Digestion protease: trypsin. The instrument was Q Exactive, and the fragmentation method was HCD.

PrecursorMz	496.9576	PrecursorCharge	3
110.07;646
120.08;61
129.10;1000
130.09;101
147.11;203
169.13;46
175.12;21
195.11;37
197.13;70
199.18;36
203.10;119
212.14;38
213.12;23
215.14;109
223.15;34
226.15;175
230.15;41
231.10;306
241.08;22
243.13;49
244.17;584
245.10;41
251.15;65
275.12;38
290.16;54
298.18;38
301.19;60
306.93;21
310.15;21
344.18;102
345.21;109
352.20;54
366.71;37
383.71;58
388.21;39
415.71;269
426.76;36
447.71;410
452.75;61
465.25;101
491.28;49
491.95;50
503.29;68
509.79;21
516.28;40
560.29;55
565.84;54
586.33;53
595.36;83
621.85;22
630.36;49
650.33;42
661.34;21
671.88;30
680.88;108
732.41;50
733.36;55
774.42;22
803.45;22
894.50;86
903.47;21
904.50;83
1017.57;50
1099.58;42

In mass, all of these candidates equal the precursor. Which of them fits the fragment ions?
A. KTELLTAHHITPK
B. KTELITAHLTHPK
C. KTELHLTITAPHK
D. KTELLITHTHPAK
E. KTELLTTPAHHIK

A
The b and y ion matches total 18 for A, 16 for B, 7 for C, 9 for D and 10 for E.

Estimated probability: 99%
Matched peaks:
| m/z | ion |
|---|---|
| 110.07 | immonium H |
| 129.10 | y1-H2O |
| 130.09 | y1-NH3 |
| 147.11 | y1 |
| 197.13 | int(LT-H2O) |
| 203.10 | int(TE-CO) |
| 212.14 | b2-H2O |
| 213.12 | b2-NH3 |
| 215.14 | int(LT) |
| 223.15 | int(HI-CO) |
| 226.15 | y2-H2O |
| 230.15 | b2 |
| 231.10 | int(TE) |
| 243.13 | int(EL) |
| 244.17 | y2 |
| 251.15 | int(HI) |
| 275.12 | int(HH) |
| 298.18 | y5 2+ |
| 310.15 | int(TAH) |
| 344.18 | int(TEL) |
| 345.21 | y3 |
| 352.20 | int(HIT) |
| 366.71 | y6 2+ |
| 388.21 | int(HHI) |
| 452.75 | y8 2+ |
| 491.28 | p-NH3 3+ |
| 516.28 | b9 2+ |
| 565.84 | y10 2+ |
| 595.36 | y5 |
| 630.36 | y11 2+ |
| 671.88 | b12 2+ |
| 680.88 | y12 2+ |
| 732.41 | y6 |
| 803.45 | y7 |
| 894.50 | b8 |
| 904.50 | y8 |
| 1017.57 | y9 |